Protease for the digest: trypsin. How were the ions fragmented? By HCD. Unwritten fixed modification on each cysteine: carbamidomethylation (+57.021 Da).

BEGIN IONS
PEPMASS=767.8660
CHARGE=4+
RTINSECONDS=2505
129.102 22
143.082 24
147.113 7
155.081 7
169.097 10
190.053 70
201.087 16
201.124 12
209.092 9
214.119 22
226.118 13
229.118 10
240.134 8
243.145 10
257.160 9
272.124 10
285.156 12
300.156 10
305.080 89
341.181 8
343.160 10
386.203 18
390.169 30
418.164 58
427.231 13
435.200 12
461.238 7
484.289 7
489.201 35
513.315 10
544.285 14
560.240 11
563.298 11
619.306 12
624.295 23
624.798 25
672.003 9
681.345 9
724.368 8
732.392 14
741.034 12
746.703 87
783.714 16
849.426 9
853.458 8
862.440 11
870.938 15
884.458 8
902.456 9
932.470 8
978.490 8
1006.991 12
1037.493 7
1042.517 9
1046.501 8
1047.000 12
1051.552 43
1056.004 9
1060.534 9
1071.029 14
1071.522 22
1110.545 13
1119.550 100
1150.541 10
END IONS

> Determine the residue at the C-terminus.
The residue is lysine (K).

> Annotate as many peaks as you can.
{"129.102": "y1-H2O", "143.082": "int AA", "147.113": "y1", "155.081": "int PG", "190.053": "b1", "201.087": "int AE", "201.124": "int DL-CO", "214.119": "int AAA", "226.118": "int PGA", "229.118": "int DL", "257.160": "y2-H2O", "272.124": "int AAE", "285.156": "int AAAA", "300.156": "int DLA", "305.080": "b2", "343.160": "int AAAE", "390.169": "a3", "418.164": "b3", "435.200": "y3", "489.201": "b4", "560.240": "b5", "563.298": "y4", "681.345": "y11++", "746.703": "y20+++", "862.440": "y7", "870.938": "y14++", "978.490": "y16++", "1006.991": "y17++", "1042.517": "y18++", "1071.029": "y19++", "1071.522": "y19++ isotope", "1110.545": "y20-H2O++", "1119.550": "y20++"}

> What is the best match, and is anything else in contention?
[Acetyl]-M[Oxidation]DLAAAAEPGAGSQHLEVRDEVAEKCQK
Estimated probability: 0.99

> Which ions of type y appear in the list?
y1, y3, y4, y7, y11, y14, y16, y17, y18, y19 and y20.

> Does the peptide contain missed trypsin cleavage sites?
2 altogether: after R19 and K25.